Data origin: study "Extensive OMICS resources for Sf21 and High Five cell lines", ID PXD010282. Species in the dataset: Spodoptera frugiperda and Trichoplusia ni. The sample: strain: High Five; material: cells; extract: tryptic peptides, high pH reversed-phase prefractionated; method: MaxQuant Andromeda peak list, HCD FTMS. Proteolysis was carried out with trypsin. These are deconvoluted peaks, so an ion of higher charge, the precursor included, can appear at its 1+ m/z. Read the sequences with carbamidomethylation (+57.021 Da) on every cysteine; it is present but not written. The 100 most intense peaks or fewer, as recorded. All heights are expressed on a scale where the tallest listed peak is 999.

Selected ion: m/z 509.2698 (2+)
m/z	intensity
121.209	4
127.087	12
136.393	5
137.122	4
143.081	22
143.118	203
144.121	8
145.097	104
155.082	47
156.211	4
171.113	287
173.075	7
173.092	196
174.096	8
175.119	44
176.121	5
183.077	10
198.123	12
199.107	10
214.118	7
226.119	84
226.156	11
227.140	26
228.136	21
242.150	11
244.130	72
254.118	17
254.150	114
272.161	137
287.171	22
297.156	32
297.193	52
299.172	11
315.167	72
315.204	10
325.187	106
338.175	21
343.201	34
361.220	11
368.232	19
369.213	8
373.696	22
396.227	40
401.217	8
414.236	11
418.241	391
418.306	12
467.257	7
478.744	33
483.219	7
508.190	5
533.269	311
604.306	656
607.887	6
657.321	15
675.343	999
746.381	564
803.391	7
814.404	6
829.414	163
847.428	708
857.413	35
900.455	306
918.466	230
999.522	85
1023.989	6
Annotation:
* 143.08 = int. AA
* 143.12 = a2
* 144.12 = a2 M+1
* 145.10 = int. AT-CO
* 155.08 = int. AT-H2O
* 171.11 = b2
* 173.09 = int. AT
* 174.10 = int. AT M+1
* 175.12 = y1
* 176.12 = y1 M+1
* 214.12 = int. AAA
* 226.12 = int. ATA-H2O
* 244.13 = int. ATA
* 254.15 = b3-H2O
* 272.16 = b3
* 315.17 = int. ATAA
* 315.20 = a4
* 325.19 = b4-H2O
* 338.18 = y7^2
* 343.20 = b4
* 361.22 = y3
* 373.70 = y8^2
* 396.23 = b5-H2O
* 401.22 = y4-NH3
* 414.24 = b5
* 418.24 = y4
* 467.26 = b6-H2O
* 533.27 = y5
* 604.31 = y6
* 657.32 = b8
* 675.34 = y7
* 746.38 = y8
* 829.41 = y9-H2O
* 847.43 = y9
* 900.46 = y10-H2O
* 918.47 = y10
Ranked matches:
  VATAAADGSVR, 99%
Mods: none; Elemental formula: C41H72N14O16; Calculated mass: 1016.5251 Da; Explained intensity: 92%; Backbone bonds with an ion: 9 of 10; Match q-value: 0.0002; Measured neutral mass: 1016.525 Da